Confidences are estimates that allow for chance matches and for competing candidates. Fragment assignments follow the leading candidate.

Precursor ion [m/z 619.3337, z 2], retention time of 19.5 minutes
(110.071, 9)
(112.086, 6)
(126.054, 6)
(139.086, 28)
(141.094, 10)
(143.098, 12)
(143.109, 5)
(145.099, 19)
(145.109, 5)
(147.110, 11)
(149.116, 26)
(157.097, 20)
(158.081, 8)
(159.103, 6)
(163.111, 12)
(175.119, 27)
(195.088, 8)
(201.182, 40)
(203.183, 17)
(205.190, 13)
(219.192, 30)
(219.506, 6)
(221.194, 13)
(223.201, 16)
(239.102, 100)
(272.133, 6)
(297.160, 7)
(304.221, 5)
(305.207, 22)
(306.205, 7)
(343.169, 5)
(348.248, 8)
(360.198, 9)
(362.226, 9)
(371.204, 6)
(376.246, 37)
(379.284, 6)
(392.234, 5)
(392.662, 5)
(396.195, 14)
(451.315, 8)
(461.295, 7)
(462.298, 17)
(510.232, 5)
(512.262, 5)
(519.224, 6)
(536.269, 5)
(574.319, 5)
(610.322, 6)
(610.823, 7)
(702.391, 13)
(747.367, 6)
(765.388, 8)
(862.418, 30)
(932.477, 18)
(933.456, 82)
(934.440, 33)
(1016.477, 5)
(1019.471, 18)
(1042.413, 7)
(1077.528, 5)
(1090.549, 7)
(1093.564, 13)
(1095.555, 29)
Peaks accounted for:
m/z 175.12: y(1) +R
m/z 360.20: y(3) +AN
m/z 702.39: y(7)
m/z 862.42: y(8) +C[+57.0215]
m/z 376.25: b(1) +[+304.2054]-A
m/z 765.39: b(5)
m/z 272.13: y(2)-NH3
m/z 343.17: y(3)-NH3
m/z 747.37: b(5)-H2O
m/z 348.25: a(1)
m/z 610.32: precursor-H2O++
m/z 610.82: precursor-NH3++
m/z 112.09: immonium R-NH3
Candidate: [+304.2054]-AC[+57.0215]GATIANR (confidence 0.99)
Calculated mass: 1236.6552 Da
Precursor error: -1.9 ppm
Bond coverage: 5 of 8
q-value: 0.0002
From protein: T-complex protein 1 subunit gamma (C7M84_004987, A0A3R7MH58)
Residues: 328-336
Observed mass: 1236.653 Da

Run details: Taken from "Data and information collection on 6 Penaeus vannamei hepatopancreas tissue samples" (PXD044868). The sample under study is from Penaeus vannamei. Hepatopancreas protein extraction, iTRAQ labelling of pooled subgroups (3 per group), LC-MS/MS on a Q Exactive HF. The sample: material: hepatopancreas; treatment: white spot syndrome virus infection; time: 12 h post infection. Proteolytic enzyme: trypsin. Mass spectrometer used: Q Exactive HF.